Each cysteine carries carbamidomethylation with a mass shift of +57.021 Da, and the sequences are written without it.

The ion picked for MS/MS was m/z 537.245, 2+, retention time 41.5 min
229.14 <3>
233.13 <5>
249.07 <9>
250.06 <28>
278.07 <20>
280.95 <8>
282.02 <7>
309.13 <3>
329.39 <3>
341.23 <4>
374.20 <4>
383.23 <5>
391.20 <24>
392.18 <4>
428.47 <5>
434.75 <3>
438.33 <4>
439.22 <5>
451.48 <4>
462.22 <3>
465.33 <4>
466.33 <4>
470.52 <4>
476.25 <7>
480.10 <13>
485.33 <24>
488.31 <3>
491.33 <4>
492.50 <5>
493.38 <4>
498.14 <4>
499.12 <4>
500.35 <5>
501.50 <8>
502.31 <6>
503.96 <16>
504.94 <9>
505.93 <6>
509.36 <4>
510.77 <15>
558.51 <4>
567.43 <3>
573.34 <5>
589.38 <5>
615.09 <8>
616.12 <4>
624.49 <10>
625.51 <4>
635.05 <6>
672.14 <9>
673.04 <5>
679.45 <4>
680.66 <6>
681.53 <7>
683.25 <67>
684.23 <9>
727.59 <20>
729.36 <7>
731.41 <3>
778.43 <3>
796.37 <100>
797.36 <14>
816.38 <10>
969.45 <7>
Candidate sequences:
* NYLN(+0.98)EYEK - 95%
Mods: deamidation on N4
Source protein: Uncharacterized protein (mhp493, Q600G2)
Location: 1527-1534
Taxon: Mesomycoplasma hyopneumoniae
Residues the ladder does not order: N4-E5, Y6-K8
Fragment annotation:
229.14 <3> <n/a>
233.13 <5> <n/a>
249.07 <9> <n/a>
250.06 <28> <a2>
278.07 <20> <b2>
280.95 <8> <n/a>
282.02 <7> <n/a>
309.13 <3> <n/a>
329.39 <3> <n/a>
341.23 <4> <n/a>
374.20 <4> <b3-NH3>
383.23 <5> <n/a>
391.20 <24> <b3>
392.18 <4> <b3 13C>
428.47 <5> <n/a>
434.75 <3> <n/a>
438.33 <4> <n/a>
439.22 <5> <y3>
451.48 <4> <n/a>
462.22 <3> <n/a>
465.33 <4> <n/a>
466.33 <4> <n/a>
470.52 <4> <n/a>
476.25 <7> <n/a>
480.10 <13> <y7++>
485.33 <24> <n/a>
488.31 <3> <b4-H2O>
491.33 <4> <n/a>
492.50 <5> <n/a>
493.38 <4> <n/a>
498.14 <4> <n/a>
499.12 <4> <n/a>
500.35 <5> <n/a>
501.50 <8> <n/a>
502.31 <6> <n/a>
503.96 <16> <n/a>
504.94 <9> <n/a>
505.93 <6> <n/a>
509.36 <4> <n/a>
510.77 <15> <n/a>
558.51 <4> <n/a>
567.43 <3> <n/a>
573.34 <5> <n/a>
589.38 <5> <n/a>
615.09 <8> <n/a>
616.12 <4> <n/a>
624.49 <10> <n/a>
625.51 <4> <n/a>
635.05 <6> <n/a>
672.14 <9> <n/a>
673.04 <5> <n/a>
679.45 <4> <n/a>
680.66 <6> <n/a>
681.53 <7> <n/a>
683.25 <67> <y5>
684.23 <9> <y5 13C>
727.59 <20> <n/a>
729.36 <7> <n/a>
731.41 <3> <n/a>
778.43 <3> <y6-H2O>
796.37 <100> <y6>
797.36 <14> <y6 13C>
816.38 <10> <n/a>
969.45 <7> <n/a>

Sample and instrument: The study's record names Mesomycoplasma hyopneumoniae 232 and Mycoplasma feriruminatoris. Proteolysis was carried out with trypsin. Fragmentation was carried out by CID, with LTQ Orbitrap Velos as the instrument. Low-resolution MS/MS; allow 0.5 m/z on fragment masses.